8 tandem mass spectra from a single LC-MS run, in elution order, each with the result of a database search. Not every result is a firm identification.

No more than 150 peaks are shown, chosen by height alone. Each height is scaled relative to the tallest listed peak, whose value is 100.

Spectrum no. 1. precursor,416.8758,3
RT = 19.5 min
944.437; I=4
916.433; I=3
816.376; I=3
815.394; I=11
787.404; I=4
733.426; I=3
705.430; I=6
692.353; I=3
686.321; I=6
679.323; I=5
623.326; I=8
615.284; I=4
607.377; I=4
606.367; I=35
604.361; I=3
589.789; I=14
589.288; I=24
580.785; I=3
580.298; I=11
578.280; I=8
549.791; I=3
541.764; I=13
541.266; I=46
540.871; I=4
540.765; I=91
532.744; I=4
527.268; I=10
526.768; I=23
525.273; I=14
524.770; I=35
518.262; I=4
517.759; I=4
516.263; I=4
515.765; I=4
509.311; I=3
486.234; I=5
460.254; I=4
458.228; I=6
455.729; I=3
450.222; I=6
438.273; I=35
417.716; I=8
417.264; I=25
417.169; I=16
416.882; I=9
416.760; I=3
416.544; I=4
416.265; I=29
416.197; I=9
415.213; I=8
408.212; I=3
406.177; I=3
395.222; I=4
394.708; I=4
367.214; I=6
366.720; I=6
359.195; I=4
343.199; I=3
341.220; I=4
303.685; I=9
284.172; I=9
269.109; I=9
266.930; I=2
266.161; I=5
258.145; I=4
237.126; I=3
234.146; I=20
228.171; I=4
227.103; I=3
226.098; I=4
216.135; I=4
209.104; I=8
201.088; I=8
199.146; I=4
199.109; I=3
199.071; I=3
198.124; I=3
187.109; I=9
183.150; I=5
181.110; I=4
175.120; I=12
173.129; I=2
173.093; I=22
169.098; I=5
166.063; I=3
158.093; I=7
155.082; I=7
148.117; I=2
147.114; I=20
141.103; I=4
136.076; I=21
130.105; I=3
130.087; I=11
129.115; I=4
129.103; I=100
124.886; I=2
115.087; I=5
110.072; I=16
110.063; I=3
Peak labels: 147.114 (y1), 234.146 (y2), 450.222 (y4), 692.353 (y6), 524.770 (y9^2), 589.288 (y10^2), 201.088 (b2), 486.234 (b4), 686.321 (b6), 129.103 (y1-H2O), 130.087 (y1-NH3), 216.135 (y2-H2O), 515.765 (y9-H2O^2), 173.093 (a2), 129.115 (imm. R), 130.105 (y1-H2O+i), 148.117 (y1+i), 516.263 (y9-H2O^2+i), 525.273 (y9^2+i), 589.789 (y10^2+i)
Rank 1: AEERAELSESK
Match probability: 0.99
Other possibilities: none in contention
Monoisotopic mass: 1247.5994 Da
Matched intensity: 31%
Order taken from the database: E3-R4, S8-E9
Probable co-eluting peptide: KVPAPPPK (2+, m/z 417.27): 228.171 (b2), 341.220 (y3), 438.273 (y4), 509.311 (y5), 606.367 (y6), 705.430 (y7)

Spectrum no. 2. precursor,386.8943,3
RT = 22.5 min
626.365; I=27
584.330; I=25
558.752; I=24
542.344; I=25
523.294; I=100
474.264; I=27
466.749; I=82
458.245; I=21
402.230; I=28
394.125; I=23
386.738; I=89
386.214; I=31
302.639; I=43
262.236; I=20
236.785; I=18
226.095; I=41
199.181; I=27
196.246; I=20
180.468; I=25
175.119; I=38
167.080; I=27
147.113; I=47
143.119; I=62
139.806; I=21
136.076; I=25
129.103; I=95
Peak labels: nothing assigned
Rank 1: none found

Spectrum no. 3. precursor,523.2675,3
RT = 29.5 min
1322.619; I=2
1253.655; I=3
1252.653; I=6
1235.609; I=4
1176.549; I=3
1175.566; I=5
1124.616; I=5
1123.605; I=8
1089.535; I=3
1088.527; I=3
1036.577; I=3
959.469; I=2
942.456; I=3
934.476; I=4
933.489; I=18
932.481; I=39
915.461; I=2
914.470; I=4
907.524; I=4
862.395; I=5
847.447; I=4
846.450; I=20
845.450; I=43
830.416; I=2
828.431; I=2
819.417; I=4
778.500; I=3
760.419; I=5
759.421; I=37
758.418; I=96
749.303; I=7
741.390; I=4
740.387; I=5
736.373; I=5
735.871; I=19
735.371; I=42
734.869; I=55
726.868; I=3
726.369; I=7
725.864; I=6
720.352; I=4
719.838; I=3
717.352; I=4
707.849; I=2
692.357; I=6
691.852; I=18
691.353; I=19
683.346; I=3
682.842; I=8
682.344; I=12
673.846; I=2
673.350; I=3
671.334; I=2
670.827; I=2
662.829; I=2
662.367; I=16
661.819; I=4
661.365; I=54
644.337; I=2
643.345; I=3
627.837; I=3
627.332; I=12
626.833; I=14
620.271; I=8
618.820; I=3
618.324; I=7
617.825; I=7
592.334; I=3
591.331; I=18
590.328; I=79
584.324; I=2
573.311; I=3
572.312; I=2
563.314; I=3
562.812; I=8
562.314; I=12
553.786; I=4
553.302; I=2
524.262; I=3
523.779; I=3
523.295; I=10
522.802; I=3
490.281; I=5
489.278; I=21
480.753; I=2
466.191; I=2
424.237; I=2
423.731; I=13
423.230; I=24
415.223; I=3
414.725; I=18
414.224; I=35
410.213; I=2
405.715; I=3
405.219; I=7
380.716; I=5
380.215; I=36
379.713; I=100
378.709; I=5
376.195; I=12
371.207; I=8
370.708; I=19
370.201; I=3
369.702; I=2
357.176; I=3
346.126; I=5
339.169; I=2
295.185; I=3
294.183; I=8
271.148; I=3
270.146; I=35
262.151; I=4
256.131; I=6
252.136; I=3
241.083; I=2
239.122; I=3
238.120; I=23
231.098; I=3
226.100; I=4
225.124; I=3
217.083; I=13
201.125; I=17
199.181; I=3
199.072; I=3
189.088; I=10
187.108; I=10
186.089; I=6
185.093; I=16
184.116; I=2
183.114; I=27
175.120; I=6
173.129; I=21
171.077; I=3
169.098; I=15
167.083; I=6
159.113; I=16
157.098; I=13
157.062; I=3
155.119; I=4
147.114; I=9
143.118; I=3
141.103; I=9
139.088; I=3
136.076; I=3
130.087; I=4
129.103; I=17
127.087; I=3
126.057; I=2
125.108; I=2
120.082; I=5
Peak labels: 147.114 (y1), 294.183 (y2), 778.500 (y6), 907.524 (y7), 1036.577 (y8), 1123.605 (y9), 562.314 (y9^2), 1252.653 (y10), 626.833 (y10^2), 691.353 (y11^2), 734.869 (y12^2), 187.108 (b2), 129.103 (y1-H2O), 130.087 (y1-NH3), 553.302 (y9-H2O^2), 553.786 (y9-NH3^2), 1235.609 (y10-NH3), 617.825 (y10-H2O^2), 682.344 (y11-H2O^2), 725.864 (y12-H2O^2), 726.369 (y12-NH3^2), 169.098 (b2-H2O), 159.113 (a2), 120.082 (imm. F), 295.185 (y2+i), 562.812 (y9^2+i), 563.314 (y9^2+2i), 618.324 (y10-H2O^2+i), 627.332 (y10^2+i), 627.837 (y10^2+2i), 682.842 (y11-H2O^2+i), 683.346 (y11-H2O^2+2i), 691.852 (y11^2+i), 692.357 (y11^2+2i), 726.868 (y12-NH3^2+i), 735.371 (y12^2+i), 735.871 (y12^2+2i), 736.373 (y12^2+3i), 1124.616 (y9+i), 1253.655 (y10+i)
Rank 1: VSEESEELRSKFK
Match probability: 0.90
Other possibilities: none in contention
Monoisotopic mass: 1566.7890 Da
Matched intensity: 25%
Order taken from the database: L8-K11
Probable co-eluting peptide: LSSPATLNSR (2+, m/z 523.29): 175.120 (y1), 201.125 (b2), 262.151 (y2), 376.195 (y3), 489.278 (y4), 590.328 (y5), 661.365 (y6), 758.418 (y7), 845.450 (y8), 932.481 (y9)

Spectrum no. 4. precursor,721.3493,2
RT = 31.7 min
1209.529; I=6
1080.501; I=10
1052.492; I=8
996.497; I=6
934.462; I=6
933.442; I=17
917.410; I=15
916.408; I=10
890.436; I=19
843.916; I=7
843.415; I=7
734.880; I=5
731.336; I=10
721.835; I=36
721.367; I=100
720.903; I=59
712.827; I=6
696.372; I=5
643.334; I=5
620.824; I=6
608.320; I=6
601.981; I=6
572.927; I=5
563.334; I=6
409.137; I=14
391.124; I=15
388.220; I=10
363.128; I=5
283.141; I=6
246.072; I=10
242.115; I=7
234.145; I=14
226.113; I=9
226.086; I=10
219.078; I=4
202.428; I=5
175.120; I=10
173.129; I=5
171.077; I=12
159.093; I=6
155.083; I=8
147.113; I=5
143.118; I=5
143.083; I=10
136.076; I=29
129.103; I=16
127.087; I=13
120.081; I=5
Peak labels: nothing assigned
Rank 1: unassigned

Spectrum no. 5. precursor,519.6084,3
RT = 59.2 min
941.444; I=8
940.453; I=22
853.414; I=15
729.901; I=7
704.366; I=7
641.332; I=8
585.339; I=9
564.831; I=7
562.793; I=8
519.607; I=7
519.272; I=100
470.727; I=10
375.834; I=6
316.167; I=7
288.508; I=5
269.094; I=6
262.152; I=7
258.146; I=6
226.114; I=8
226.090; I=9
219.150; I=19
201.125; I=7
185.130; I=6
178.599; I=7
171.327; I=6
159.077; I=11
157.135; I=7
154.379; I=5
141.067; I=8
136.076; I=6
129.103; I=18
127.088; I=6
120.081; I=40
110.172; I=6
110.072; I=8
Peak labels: 262.152 (y2), 641.332 (y5), 853.414 (y7), 940.453 (y8), 470.727 (y8^2), 562.793 (y10^2), 316.167 (b3-H2O), 219.150 (a2), 519.607 (parent^3), 157.135 (internal AI-CO), 185.130 (internal AI), 201.125 (internal IS), 258.146 (internal SVA), 110.072 (imm. H), 120.081 (imm. F)
Rank 1: VFSVAISPDHLESR
Match probability: 0.85
Other possibilities: none in contention
Monoisotopic mass: 1555.7995 Da
Matched intensity: 42%
Order taken from the database: V1-V4, A5-I6, P8-D9, H10-E12, S13-R14

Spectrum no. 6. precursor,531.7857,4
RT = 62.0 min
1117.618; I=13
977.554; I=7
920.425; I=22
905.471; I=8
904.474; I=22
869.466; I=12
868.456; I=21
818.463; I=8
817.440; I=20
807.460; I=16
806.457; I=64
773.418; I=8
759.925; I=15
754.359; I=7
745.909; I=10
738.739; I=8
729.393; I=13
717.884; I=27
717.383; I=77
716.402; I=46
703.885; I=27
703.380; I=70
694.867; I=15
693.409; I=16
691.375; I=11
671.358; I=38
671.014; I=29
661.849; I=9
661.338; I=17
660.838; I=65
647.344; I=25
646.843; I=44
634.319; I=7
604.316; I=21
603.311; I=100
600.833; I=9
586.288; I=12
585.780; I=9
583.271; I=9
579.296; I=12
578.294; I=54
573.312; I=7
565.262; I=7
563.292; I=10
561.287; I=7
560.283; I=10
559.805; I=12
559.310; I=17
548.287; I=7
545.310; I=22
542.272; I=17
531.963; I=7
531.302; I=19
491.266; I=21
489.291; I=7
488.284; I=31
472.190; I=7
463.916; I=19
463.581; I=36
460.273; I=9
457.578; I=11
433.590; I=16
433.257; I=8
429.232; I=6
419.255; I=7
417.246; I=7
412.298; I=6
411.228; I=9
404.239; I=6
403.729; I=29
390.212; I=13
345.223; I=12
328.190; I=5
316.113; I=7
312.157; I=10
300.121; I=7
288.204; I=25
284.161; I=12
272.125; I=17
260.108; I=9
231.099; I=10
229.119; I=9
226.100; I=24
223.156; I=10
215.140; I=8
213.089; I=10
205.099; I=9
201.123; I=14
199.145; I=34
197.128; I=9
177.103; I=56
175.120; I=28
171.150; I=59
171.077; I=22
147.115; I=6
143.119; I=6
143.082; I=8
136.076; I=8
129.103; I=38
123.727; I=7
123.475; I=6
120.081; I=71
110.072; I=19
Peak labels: 175.120 (y1), 390.212 (y3), 491.266 (y4), 578.294 (y5), 691.375 (y6), 745.909 (y14^2), 671.014 (y18^3), 634.319 (b5), 548.287 (b9^2), 660.838 (b12^2), 717.383 (b13^2), 817.440 (b15^2), 560.283 (y5-H2O), 143.119 (a2), 120.081 (imm. F), 561.287 (y5-H2O+i), 579.296 (y5+i), 661.338 (b12^2+i), 717.884 (b13^2+i)
Rank 1: LGRFC[Carbamidomethyl]GTFRPGAILSTTNR
Match probability: 0.99
Other possibilities: none in contention
Monoisotopic mass: 2123.1058 Da
Matched intensity: 25%
Order taken from the database: G2-C5, G6-R9, P10-A12, T17-N18
Probable co-eluting peptide: VVETMQSTLDAEIR (3+, m/z 531.28): 199.145 (b2), 288.204 (y2), 328.190 (b3), 417.246 (y3), 488.284 (y4), 603.311 (y5), 716.402 (y6), 904.474 (y8)

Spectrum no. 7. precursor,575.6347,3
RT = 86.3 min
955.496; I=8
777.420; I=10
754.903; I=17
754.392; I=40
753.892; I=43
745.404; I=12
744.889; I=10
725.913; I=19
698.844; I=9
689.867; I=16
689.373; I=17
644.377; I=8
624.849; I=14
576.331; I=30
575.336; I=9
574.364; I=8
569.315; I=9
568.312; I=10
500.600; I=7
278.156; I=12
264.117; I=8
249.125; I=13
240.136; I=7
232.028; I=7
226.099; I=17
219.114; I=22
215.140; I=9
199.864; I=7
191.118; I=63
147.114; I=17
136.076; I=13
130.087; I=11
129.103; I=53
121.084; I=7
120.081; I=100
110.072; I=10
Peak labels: 147.114 (y1), 278.156 (y2), 568.312 (y9^2), 624.849 (y10^2), 689.373 (y11^2), 753.892 (y12^2), 219.114 (b2), 129.103 (y1-H2O), 130.087 (y1-NH3), 744.889 (y12-H2O^2), 191.118 (a2), 120.081 (imm. F), 121.084 (imm. F+i), 754.392 (y12^2+i)
Rank 1: AFEELGRQIQQFMK
Match probability: 0.90
Other possibilities: none in contention
Monoisotopic mass: 1723.8716 Da
Matched intensity: 62%
Order taken from the database: A1-F2, G6-F12

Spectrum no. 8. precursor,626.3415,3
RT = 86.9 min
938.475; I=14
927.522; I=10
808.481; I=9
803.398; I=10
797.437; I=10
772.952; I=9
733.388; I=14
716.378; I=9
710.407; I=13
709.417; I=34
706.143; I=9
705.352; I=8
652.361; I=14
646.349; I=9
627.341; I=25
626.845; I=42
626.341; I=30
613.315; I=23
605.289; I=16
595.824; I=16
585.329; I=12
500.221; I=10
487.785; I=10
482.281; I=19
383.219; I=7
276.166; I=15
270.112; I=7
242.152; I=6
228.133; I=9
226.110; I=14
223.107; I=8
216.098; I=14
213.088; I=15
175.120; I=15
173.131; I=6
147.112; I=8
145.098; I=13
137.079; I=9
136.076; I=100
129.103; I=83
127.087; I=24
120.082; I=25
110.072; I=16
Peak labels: 175.120 (y1), 383.219 (y3), 482.281 (y4), 709.417 (y6), 808.481 (y7), 216.098 (b2), 500.221 (b4), 613.315 (b5), 938.475 (b8), 110.072 (imm. H), 120.082 (imm. F)
Rank 1: SQFHIPLDMVNLVHAR
Match probability: 0.90
Other possibilities: none in contention
Monoisotopic mass: 1875.9778 Da
Matched intensity: 24%
Order taken from the database: S1-Q2, F3-H4, P6-D8, N11-L12, H14-A15

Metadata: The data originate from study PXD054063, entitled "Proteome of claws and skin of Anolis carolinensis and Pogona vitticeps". Organisms in this study: Anolis carolinensis and Pogona vitticeps. Sample details: material: back skin. Protease: trypsin. Tandem mass spectra were obtained on Orbitrap Exploris 480 by means of HCD fragmentation.